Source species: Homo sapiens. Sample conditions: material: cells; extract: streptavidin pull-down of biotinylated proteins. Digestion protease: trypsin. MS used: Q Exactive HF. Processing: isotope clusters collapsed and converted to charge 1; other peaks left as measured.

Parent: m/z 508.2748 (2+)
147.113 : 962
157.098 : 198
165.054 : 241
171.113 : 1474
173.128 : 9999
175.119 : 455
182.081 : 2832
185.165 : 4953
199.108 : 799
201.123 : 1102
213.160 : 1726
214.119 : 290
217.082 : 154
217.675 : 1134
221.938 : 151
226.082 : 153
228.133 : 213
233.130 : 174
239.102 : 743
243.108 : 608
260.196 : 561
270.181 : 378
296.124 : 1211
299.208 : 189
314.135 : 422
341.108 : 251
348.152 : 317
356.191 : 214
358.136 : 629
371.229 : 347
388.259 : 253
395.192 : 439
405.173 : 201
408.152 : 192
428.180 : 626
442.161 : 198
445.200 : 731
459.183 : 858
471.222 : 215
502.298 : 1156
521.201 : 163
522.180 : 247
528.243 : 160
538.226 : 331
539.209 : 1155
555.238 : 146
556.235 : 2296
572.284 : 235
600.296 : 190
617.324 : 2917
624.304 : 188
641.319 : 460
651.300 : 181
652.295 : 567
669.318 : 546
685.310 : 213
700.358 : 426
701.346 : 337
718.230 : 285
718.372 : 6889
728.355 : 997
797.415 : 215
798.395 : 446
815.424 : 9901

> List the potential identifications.
SIPTDNQIK (99%)

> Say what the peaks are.
173.128 -> a2; 815.424 -> y7; 718.372 -> y6; 617.324 -> y5; 556.235 -> internal PTDNQ; 171.113 -> internal PT-CO; 296.124 -> internal PTD-H2O; 502.298 -> y4; 201.123 -> b2; 147.113 -> y1; 459.183 -> internal TDNQ; 199.108 -> internal PT; 358.136 -> internal DNQ; 428.180 -> internal PTDN; 243.108 -> internal NQ; 260.196 -> y2; 669.318 -> internal PTDNQI; 798.395 -> y7-NH3; 700.358 -> y6-H2O; 314.135 -> internal PTD; 270.181 -> a3; 371.229 -> y3-NH3; 701.346 -> y6-NH3; 388.259 -> y3; 797.415 -> y7-H2O; 471.222 -> internal DNQI; 356.191 -> internal NQI; 600.296 -> y5-NH3; 217.082 -> internal TD

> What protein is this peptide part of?
NAD(P)H dehydrogenase [quinone] 1 (NQO1, P15559), residues 263 to 271.

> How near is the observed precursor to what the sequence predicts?
theoretical_mz=508.2746; error=+0.5 ppm.

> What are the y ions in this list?
y1, y2, y3, y4, y5, y6 and y7.